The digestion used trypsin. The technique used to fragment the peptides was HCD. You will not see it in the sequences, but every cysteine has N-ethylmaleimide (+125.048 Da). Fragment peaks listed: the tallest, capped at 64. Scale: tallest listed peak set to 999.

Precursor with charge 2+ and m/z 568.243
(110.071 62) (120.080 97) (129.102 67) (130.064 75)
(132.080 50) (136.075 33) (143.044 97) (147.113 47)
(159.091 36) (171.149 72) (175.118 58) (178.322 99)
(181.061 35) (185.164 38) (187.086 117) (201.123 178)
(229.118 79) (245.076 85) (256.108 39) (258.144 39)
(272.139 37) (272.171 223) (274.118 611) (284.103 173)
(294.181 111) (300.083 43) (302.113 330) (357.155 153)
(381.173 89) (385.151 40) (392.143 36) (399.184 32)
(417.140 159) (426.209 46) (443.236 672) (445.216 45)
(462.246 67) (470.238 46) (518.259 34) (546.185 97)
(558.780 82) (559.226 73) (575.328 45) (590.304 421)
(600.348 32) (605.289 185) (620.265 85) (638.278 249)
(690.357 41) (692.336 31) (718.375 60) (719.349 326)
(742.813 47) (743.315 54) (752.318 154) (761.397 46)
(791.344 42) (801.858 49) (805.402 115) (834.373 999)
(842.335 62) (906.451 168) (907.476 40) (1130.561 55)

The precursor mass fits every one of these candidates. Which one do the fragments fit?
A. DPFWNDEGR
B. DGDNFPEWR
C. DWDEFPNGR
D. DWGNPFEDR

C fits best. Matches (b and y ions) = 1 for A, 1 for B, 8 for C and 3 for D.

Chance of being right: 99%
Annotation: 175.118 is y1, 443.236 is y4, 590.304 is y5, 719.349 is y6, 834.373 is y7, 302.113 is b2, 417.140 is b3, 546.185 is b4, 426.209 is y4-NH3, 284.103 is b2-H2O, 274.118 is a2, 245.076 is internal-DE, 392.143 is internal-DEF, 120.080 is imm F, 159.091 is imm W